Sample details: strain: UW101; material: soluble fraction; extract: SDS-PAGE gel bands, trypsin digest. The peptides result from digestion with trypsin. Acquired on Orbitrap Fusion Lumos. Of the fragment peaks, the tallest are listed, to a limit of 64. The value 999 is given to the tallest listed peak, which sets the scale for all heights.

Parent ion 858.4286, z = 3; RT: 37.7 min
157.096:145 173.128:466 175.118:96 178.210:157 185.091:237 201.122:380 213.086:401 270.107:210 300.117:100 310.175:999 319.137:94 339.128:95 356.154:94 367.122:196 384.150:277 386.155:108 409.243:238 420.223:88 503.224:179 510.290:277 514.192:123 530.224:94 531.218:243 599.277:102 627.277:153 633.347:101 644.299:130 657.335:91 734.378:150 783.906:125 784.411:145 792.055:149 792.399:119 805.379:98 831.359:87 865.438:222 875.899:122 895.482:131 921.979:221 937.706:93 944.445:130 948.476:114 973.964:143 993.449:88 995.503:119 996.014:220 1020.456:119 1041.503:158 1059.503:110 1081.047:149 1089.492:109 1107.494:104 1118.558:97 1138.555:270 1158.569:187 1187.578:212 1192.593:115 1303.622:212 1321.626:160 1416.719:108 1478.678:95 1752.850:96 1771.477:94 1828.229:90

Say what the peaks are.
310.18 -> y2 | 409.24 -> y3 | 510.29 -> y4 | 895.48 -> y8 | 633.35 -> y11(2+) | 734.38 -> y13(2+) | 783.91 -> y14(2+) | 865.44 -> y15(2+) | 921.98 -> y16(2+) | 1081.05 -> y19(2+) | 1138.56 -> y20(2+) | 201.12 -> b2 | 173.13 -> a2 | 270.11 -> int PDG | 300.12 -> int SPD | 319.14 -> int GNF | 384.15 -> int PDGN | 531.22 -> int PDGNF | 644.30 -> int PDGNFL | 784.41 -> y14(2+) isotope

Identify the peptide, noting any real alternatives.
- ISPDGNFLYVSDRVDANSITVYK (confidence 99%)

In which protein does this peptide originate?
6-phosphogluconolactonase (Fjoh_2451, A5FH49), residues 274 to 296.

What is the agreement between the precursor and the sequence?
With a calculated m/z of 858.4343, the error comes to -6.6 ppm.

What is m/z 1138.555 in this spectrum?
The ion y20(2+) accounts for m/z 1138.555: the last 20 residues (DGNFLYVSDRVDANSITVYK), charge 2+.

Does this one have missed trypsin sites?
The enzyme failed to cut after R13, giving a count of 1.